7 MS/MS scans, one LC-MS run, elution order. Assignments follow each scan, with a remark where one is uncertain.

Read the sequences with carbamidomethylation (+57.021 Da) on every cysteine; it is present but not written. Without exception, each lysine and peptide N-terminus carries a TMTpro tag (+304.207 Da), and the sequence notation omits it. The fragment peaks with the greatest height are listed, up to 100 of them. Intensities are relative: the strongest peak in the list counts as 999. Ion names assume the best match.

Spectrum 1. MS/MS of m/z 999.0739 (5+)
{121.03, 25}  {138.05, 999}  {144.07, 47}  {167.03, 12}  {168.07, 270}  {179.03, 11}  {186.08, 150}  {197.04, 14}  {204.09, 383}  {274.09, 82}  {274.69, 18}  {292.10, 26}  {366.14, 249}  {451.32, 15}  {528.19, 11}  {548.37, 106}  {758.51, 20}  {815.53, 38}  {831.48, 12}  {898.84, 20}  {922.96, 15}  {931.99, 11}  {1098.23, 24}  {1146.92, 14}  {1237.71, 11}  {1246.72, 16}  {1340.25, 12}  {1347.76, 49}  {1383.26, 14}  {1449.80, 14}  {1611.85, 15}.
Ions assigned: none
Top hit: no reliable match
Precursor neutral mass: 4990.333 Da

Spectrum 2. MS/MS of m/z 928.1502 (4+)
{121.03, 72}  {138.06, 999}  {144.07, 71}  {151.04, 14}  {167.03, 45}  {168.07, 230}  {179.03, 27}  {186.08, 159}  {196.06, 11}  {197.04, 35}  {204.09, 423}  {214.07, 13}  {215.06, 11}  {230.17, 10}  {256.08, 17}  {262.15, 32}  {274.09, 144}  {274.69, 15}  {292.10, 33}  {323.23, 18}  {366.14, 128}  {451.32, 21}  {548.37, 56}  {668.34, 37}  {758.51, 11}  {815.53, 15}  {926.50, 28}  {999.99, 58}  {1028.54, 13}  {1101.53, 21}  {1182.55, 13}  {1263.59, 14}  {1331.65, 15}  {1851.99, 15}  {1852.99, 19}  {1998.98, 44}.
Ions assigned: {"262.15": "y2", "668.34": "y6", "1101.53": "y10", "138.06": "ox HexNAc fragment", "144.07": "ox HexNAc fragment", "168.07": "ox HexNAc-2H2O", "186.08": "ox HexNAc-H2O", "204.09": "ox HexNAc", "274.09": "ox NeuAc-H2O", "292.10": "ox NeuAc", "366.14": "ox HexHexNAc", "999.99": "Y1 2+", "1182.55": "Y3 2+", "1263.59": "Y4 2+", "1998.98": "Y1"}
Top hit: FEN(HexNAc4Hex5NeuAc1)QTGFPPPDSR (0.90)
Mass error: +2.3 ppm | Intensity explained: 83% | Bond coverage: 3 of 12 | Protein: Versican core protein (VCAN, P13611) | Precursor neutral mass: 3708.572 Da

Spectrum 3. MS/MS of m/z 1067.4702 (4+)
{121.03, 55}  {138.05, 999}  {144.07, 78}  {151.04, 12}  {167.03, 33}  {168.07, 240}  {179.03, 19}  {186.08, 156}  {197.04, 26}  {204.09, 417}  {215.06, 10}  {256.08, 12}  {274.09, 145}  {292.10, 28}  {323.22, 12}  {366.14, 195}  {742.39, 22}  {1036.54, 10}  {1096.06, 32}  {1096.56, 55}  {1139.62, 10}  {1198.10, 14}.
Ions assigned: none
Top hit: unknown
Precursor neutral mass: 4265.852 Da

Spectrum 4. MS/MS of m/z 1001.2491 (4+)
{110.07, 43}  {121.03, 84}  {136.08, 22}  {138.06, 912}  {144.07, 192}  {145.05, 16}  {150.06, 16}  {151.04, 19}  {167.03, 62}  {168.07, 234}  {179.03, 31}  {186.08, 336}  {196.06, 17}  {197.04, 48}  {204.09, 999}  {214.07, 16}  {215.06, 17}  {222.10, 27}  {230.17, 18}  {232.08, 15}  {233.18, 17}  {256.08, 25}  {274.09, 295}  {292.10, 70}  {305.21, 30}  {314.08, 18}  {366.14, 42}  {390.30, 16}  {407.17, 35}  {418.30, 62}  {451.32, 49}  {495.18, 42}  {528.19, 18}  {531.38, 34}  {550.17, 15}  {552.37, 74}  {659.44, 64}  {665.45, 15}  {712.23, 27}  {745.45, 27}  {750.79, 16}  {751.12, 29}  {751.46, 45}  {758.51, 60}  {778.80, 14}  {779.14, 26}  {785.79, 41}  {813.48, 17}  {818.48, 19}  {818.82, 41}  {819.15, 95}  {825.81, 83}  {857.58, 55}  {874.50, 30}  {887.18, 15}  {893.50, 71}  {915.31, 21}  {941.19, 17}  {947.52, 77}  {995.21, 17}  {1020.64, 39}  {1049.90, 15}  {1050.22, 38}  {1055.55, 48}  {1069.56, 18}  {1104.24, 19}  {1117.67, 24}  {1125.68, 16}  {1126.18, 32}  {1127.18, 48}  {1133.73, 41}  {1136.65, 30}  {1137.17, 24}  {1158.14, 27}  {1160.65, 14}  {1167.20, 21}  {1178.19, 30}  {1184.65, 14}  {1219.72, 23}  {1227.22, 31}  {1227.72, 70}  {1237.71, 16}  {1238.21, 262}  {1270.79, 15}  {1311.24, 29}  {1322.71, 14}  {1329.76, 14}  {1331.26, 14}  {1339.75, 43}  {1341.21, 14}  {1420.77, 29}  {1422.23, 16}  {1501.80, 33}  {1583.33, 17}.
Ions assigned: {"451.32": "y1", "552.37": "y2", "665.45": "y3", "418.30": "b1", "531.38": "b2", "659.44": "b3", "758.51": "b4", "857.58": "b5", "1020.64": "b6", "1133.73": "b7", "1270.79": "b8", "390.30": "a1", "138.06": "ox HexNAc fragment", "144.07": "ox HexNAc fragment", "168.07": "ox HexNAc-2H2O", "186.08": "ox HexNAc-H2O", "204.09": "ox HexNAc", "274.09": "ox NeuAc-H2O", "292.10": "ox NeuAc", "366.14": "ox HexHexNAc", "528.19": "ox Hex2HexNAc", "750.79": "Y0 3+", "818.48": "Y1 3+", "1125.68": "Y0 2+", "1227.22": "Y1 2+", "110.07": "imm. H", "136.08": "imm. Y", "305.21": "intact tag", "751.12": "Y0 3+ iso1", "751.46": "Y0 3+ iso2", "818.82": "Y1 3+ iso1", "819.15": "Y1 3+ iso2", "1126.18": "Y0 2+ iso1", "1227.72": "Y1 2+ iso1"}
Top hit: LLQVVYLHSNN(HexNAc4Hex4NeuAc1)ITK (0.90)
Mass error: +1.0 ppm | Intensity explained: 68% | Bond coverage: 11 of 13 | Protein: Biglycan (BGN, P21810) | Precursor neutral mass: 4000.967 Da

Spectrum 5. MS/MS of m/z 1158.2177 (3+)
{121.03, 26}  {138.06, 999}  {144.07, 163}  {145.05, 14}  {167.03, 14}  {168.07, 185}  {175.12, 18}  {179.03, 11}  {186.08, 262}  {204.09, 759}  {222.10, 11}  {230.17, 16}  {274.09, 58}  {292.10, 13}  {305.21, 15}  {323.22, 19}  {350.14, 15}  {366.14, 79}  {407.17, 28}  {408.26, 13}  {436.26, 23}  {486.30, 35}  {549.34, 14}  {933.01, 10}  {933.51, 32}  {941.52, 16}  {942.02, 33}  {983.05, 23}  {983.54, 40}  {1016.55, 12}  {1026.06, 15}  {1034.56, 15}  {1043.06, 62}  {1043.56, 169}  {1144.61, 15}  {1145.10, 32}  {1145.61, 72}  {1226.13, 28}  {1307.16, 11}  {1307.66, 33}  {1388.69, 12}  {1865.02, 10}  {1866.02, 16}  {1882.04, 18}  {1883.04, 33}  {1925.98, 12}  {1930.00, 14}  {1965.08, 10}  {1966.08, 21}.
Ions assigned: {"175.12": "y1", "486.30": "y4", "436.26": "b1", "549.34": "b2", "408.26": "a1", "138.06": "ox HexNAc fragment", "144.07": "ox HexNAc fragment", "168.07": "ox HexNAc-2H2O", "186.08": "ox HexNAc-H2O", "204.09": "ox HexNAc", "274.09": "ox NeuAc-H2O", "292.10": "ox NeuAc", "366.14": "ox HexHexNAc", "941.52": "Y0 2+", "1043.06": "Y1 2+", "1144.61": "Y2 2+", "1882.04": "Y0", "305.21": "intact tag", "942.02": "Y0 2+ iso1", "1043.56": "Y1 2+ iso1", "1145.10": "Y2 2+ iso1", "1145.61": "Y2 2+ iso2", "1883.04": "Y0 iso1"}
Top hit: MIEN(HexNAc4Hex3NeuAc1)GSLSFLPTLR picked at isotope +1 (0.90)
Intensity explained: 87% | Bond coverage: 4 of 13 | Protein: Biglycan (BGN, P21810) | Precursor neutral mass: 3471.631 Da (M+1 peak)

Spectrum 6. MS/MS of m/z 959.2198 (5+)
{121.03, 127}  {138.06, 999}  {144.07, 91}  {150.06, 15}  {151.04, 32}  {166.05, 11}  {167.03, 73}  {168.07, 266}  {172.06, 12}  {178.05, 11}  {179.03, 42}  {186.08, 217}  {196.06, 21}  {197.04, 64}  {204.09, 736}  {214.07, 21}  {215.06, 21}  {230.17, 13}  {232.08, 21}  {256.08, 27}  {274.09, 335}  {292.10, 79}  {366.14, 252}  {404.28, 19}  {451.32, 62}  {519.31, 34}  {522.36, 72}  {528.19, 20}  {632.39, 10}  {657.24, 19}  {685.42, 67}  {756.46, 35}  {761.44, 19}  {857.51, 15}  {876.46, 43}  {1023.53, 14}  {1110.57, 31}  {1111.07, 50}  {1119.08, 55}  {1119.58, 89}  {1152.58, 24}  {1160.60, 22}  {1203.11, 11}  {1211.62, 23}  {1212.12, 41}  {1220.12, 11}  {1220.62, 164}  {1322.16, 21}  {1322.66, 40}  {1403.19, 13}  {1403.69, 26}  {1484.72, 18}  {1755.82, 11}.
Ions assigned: {"451.32": "y1", "522.36": "y2", "685.42": "y3", "756.46": "y4", "857.51": "y5", "404.28": "b1", "519.31": "b2", "632.39": "b3", "761.44": "b4", "876.46": "b5", "1023.53": "b6", "1152.58": "b7", "138.06": "ox HexNAc fragment", "144.07": "ox HexNAc fragment", "168.07": "ox HexNAc-2H2O", "186.08": "ox HexNAc-H2O", "204.09": "ox HexNAc", "274.09": "ox NeuAc-H2O", "292.10": "ox NeuAc", "366.14": "ox HexHexNAc", "528.19": "ox Hex2HexNAc", "657.24": "ox HexHexNAcNeuAc", "1119.08": "Y0 2+", "1220.62": "Y1 2+", "1322.16": "Y2 2+", "1403.19": "Y3 2+", "1119.58": "Y0 2+ iso1", "1322.66": "Y2 2+ iso1", "1403.69": "Y3 2+ iso1"}
Top hit: VDLEDFENNTAYAK with an N-glycan of about 2555 Da, composition not settled (0.90)
Precursor neutral mass: 4791.063 Da

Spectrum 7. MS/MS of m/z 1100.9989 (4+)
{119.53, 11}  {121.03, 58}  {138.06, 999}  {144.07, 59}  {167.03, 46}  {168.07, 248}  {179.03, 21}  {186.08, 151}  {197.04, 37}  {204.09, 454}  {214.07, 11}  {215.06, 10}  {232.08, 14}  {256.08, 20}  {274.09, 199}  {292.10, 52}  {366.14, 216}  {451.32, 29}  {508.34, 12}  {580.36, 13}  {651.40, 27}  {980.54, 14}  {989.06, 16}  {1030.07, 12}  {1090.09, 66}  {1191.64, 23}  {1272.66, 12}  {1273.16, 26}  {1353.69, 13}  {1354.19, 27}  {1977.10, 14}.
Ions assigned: {"451.32": "y1", "580.36": "y2", "651.40": "y3", "138.06": "ox HexNAc fragment", "144.07": "ox HexNAc fragment", "168.07": "ox HexNAc-2H2O", "186.08": "ox HexNAc-H2O", "204.09": "ox HexNAc", "274.09": "ox NeuAc-H2O", "292.10": "ox NeuAc", "366.14": "ox HexHexNAc", "1090.09": "Y1 2+", "1191.64": "Y2 2+", "1272.66": "Y3 2+", "1353.69": "Y4 2+", "1273.16": "Y3 2+ iso1", "1354.19": "Y4 2+ iso1"}
Top hit: NMTLFSDLVAEK carrying about 2425 Da of N-glycan of unsettled composition (0.90)
Precursor neutral mass: 4399.966 Da

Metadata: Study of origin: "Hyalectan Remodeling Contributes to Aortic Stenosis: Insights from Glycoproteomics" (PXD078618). Source organism: Homo sapiens. Guanidine HCl extracts of valve leaflets; reduction, alkylation, trypsin/LysC digestion, C18 cleanup, TMTpro 16plex labelling, HILIC-Z glycopeptide enrichment into 16 fractions; nanoLC C18 on Orbitrap Ascend with HCD-alt-EThcD. Sample conditions: material: aortic valve leaflet; extract: guanidine HCl extract, glycopeptide enriched (HILIC-Z); multiplexed groups: control valve, noncalcified and calcified regions of diseased valve, pooled reference. Enzyme used for proteolysis: trypsin. Recorded with HCD fragmentation (instrument: Orbitrap Ascend).